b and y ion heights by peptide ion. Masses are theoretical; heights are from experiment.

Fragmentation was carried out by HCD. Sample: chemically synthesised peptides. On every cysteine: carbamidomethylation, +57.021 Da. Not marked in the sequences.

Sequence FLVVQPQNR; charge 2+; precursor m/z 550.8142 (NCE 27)
175.119/2 y1
261.160/100 b2
289.162/2 y2
321.670/5 y5^2
360.228/46 b3
371.204/4 y6^2
417.220/2 y3
420.738/7 y7^2
459.297/8 b4
477.280/2 y8^2
514.273/97 y4
587.355/4 b5
642.332/55 y5
741.400/78 y6
840.469/63 y7
953.553/3 y8

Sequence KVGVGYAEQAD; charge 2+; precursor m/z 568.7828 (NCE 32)
134.045/77 y1
205.082/100 y2
228.171/8 b2
285.192/4 b3
302.676/2 b6^2
333.140/13 y3
338.195/10 b7^2
384.261/22 b4
402.716/22 b8^2
441.282/9 b5
462.183/2 y4
466.745/6 b9^2
502.264/7 b10^2
533.220/3 y5
604.345/45 b6
675.382/59 b7
804.425/64 b8
909.395/1 y9
932.484/53 b9
1003.521/4 b10

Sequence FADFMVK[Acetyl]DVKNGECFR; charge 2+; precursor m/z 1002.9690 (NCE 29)
175.119/8 y1
219.113/7 b2
334.140/49 b3
481.208/26 b4
482.218/17 y3
612.249/31 b5
647.814/18 y10^2
668.282/29 y5
697.348/29 y11^2
711.317/24 b6
762.869/28 y12^2
782.325/53 y6
836.403/57 y13^2
881.423/9 b7
893.916/29 y14^2
910.420/66 y7
929.435/21 y15^2
996.450/7 b8
1009.488/57 y8
1124.515/90 y9
1294.621/100 y10
1393.689/47 y11
1394.677/19 b12
1524.730/22 y12

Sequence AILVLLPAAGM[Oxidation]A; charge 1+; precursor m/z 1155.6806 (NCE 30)
185.128/4 b2
237.090/3 y2
294.112/5 y3
298.213/27 b3
365.149/9 y4
397.281/59 b4
436.186/3 y5
510.365/47 b5
533.239/100 y6
623.449/6 b6
646.323/16 y7

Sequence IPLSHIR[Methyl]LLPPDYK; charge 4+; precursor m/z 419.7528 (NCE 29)
147.113/32 y1
211.144/20 b2
310.176/100 y2
315.540/3 b8^3
416.264/38 b7^2
425.203/5 y3
472.806/57 b8^2
521.640/31 y13^3
522.256/14 y4
529.348/15 b9^2
564.842/4 y9^2
619.309/46 y5
633.372/8 y10^2
676.888/60 y11^2
733.430/32 y12^2
944.604/32 b8

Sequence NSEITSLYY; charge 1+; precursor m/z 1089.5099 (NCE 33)
182.081/4 y1
202.082/83 b2
331.125/100 b3
345.145/17 y2
444.209/33 b4
545.261/8 y4
632.289/7 b6

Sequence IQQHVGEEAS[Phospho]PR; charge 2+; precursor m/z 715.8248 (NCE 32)
175.119/8 y1
242.150/31 b2
272.172/100 y2
370.208/18 b3
507.267/31 b4
510.207/3 y4
531.224/11 y9^2
595.253/4 y10^2
606.336/36 b5
639.250/4 y5
659.283/4 y11^2
663.357/4 b6
792.400/7 b7
825.314/35 y7
921.442/6 b8
924.382/16 y8
1189.500/4 y10

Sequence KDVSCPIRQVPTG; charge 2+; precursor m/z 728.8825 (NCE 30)
177.087/6 y2
244.129/15 b2
274.140/100 y3
343.198/17 b3
373.208/4 y4
430.230/5 b4
478.753/5 b8^2
542.782/26 b9^2
590.260/12 b5
592.316/52 b10^2
640.843/12 b11^2
657.368/11 y6
691.366/9 b12^2
770.452/2 y7
800.397/4 b7
867.505/50 y8
956.498/5 b8
1027.535/18 y9
1084.557/9 b9
1114.567/31 y10
1183.625/46 b10
1213.636/15 y11
1328.663/15 y12

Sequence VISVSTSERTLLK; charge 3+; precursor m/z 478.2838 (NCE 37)
147.113/38 y1
213.160/17 b2
260.197/20 y2
300.192/3 b3
423.756/1 y7^2
474.280/4 y8^2
517.796/25 y9^2
567.330/8 y10^2
610.846/23 y11^2
630.430/7 y5
667.388/4 y12^2
759.472/6 y6
846.504/28 y7
947.552/27 y8
1034.584/100 y9
1133.652/4 y10
1220.684/4 y11

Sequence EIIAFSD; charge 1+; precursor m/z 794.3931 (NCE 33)
221.077/40 y2
243.134/100 b2
356.218/90 b3
368.145/28 y3
427.255/86 b4
439.182/13 y4
552.266/14 y5
574.324/14 b5
661.356/5 b6

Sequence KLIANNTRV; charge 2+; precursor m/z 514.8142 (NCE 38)
242.186/13 b2
274.187/3 y2
355.270/8 b3
375.235/5 y3
426.307/3 b4
489.278/6 y4
603.321/22 y5
674.358/77 y6
787.442/100 y7
900.526/47 y8